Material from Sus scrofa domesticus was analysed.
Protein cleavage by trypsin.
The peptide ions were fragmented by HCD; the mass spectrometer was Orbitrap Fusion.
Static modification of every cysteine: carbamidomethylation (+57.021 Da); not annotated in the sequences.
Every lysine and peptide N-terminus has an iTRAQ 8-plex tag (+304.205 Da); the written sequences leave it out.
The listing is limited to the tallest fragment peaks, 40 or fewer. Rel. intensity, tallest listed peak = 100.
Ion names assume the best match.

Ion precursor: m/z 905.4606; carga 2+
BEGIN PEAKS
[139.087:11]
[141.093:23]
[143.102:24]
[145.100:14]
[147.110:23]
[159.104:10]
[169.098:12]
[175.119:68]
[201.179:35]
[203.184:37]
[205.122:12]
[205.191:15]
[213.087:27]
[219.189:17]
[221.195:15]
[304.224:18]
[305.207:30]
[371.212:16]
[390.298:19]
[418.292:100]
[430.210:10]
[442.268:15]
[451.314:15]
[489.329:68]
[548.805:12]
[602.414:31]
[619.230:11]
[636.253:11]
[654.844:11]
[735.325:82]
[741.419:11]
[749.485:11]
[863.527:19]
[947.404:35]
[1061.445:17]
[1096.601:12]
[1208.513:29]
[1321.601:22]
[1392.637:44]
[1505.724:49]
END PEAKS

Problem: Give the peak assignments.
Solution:
ion	m/z
y1	175.12
PD internal	213.09
a1	390.30
b1	418.29
b2	489.33
b3	602.41
y4-NH3	619.23
y4	636.25
y5	735.33
b4	749.49
b5	863.53
y7	947.40
y8	1061.45
y9	1208.51
y10	1321.60
y11	1392.64

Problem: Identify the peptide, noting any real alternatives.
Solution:
  LALFNPDVCWDR, very strong, 99%

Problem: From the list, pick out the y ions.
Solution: y1, y4, y5, y7, y8, y9, y10 and y11.